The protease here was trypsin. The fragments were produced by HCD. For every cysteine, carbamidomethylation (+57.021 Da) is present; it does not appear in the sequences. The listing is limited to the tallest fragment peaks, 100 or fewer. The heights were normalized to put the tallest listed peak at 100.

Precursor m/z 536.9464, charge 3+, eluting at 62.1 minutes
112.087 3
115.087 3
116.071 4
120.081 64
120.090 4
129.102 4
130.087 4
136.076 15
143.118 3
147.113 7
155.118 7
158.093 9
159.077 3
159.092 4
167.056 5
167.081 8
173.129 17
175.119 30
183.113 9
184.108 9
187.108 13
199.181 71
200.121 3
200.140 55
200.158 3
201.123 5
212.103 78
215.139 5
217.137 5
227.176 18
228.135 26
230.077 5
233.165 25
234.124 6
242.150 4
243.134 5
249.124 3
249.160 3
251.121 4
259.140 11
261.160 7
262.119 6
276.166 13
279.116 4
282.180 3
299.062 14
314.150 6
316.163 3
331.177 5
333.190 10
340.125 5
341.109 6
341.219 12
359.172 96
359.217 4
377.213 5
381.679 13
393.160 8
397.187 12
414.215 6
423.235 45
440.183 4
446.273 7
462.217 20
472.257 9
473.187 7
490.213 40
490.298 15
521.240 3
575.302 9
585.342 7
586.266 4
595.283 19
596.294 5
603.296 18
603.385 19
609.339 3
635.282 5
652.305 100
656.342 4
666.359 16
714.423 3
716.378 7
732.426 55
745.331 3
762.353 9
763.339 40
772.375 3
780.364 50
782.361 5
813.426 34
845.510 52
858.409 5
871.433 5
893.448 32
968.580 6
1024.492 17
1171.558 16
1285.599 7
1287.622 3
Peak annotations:
175.12 y1 +R
276.17 y2 +T
423.24 y3 +F
595.28 y5 +GD
652.31 y6 +G
780.36 y7 +Q
893.45 y8 +I
1024.49 y9 +M
1171.56 y10 +F
1285.60 y11 +N
227.18 b2 +II
585.34 b5 +PNF
716.38 b6 +M
158.09 y1-NH3
259.14 y2-NH3
521.24 y4-NH3
635.28 y6-NH3
762.35 y7-H2O
763.34 y7-NH3
381.68 y7-H2O++
199.18 a2
230.08 internal GGD
359.17 internal PNF
393.16 internal NFM
472.26 internal IPNF
490.21 internal PNFM
603.30 internal PNFMI
112.09 imm. R-NH3
120.08 imm. F
Matches: {"IIPNFMIQGGDFTR": "99%"}
Modifications: none
Calculated mass: 1607.8130 Da
Precursor error: +2.7 ppm
Matched intensity: 51%
Bond coverage: 11 of 13
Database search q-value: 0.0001
Order taken from the database: G10-D11
Probable second peptide in the scan: NLIEILTTR (2+), giving b2 228.14, b3 341.22, y3 377.21, y4 490.30, y5 603.39, y6 732.43, y7 845.51